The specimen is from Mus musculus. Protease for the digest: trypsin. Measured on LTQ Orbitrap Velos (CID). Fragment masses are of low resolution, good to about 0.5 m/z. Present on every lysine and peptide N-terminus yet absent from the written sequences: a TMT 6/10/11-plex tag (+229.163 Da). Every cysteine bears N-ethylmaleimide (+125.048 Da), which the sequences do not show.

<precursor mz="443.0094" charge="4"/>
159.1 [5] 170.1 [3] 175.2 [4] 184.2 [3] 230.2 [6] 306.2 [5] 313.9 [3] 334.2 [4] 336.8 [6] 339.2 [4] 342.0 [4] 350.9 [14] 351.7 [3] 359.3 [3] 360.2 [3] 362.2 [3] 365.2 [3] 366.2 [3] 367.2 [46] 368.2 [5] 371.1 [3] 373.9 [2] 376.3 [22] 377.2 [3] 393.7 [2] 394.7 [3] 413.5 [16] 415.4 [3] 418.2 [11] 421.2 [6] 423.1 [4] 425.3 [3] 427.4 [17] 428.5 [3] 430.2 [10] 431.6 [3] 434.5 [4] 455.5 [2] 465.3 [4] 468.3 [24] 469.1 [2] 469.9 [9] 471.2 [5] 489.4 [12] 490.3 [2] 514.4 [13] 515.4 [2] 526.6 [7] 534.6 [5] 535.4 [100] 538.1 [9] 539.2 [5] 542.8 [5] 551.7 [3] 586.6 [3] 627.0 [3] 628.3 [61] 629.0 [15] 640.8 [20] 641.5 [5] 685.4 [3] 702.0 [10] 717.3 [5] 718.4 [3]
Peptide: HFWCRPVIK, 99%
Intensity explained: 59%
Bond coverage: 6 of 8
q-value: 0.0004
Protein: Large ribosomal subunit protein mL37 (Mrpl37, Q921S7)
Location: 385-393
Protein's organism: Mus musculus
Annotated peaks:
159.1  W immonium
339.2  a(1)+
350.9  b(3)++
367.2  b(1)+
368.2  b(1)+ isotope
376.3  y(1)+
377.2  y(1)+ isotope
468.3  y(8)+++
489.4  y(2)+
490.3  y(2)+ isotope
514.4  b(2)+
515.4  b(2)+ isotope
535.4  y(6)++
628.3  y(7)++
640.8  b(7)++
685.4  y(4)+
702.0  y(8)++